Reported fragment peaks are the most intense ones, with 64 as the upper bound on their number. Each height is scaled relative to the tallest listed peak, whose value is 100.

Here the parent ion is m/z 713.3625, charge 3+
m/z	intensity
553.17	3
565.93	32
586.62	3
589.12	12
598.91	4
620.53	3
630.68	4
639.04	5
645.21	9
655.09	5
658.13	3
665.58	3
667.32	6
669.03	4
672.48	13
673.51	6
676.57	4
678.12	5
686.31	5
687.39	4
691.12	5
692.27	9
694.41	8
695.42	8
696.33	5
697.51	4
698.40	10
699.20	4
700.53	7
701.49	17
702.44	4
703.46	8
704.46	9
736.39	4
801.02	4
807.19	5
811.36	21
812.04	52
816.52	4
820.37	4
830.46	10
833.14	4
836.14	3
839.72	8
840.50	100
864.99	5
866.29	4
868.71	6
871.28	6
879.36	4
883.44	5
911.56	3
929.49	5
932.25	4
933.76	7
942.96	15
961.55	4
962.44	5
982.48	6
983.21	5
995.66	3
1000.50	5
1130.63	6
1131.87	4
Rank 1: unknown
Measured neutral mass: 2137.066 Da

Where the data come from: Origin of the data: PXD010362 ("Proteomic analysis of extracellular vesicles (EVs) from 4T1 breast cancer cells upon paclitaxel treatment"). The specimen is from Mus musculus. Experimental condition: strain: 4T1; material: extracellular vesicles; treatment: paclitaxel; time: 72 h; medium: EV-depleted medium with 5% FBS. Instrument | LTQ Orbitrap Elite. Fragment tolerance: 0.5 m/z.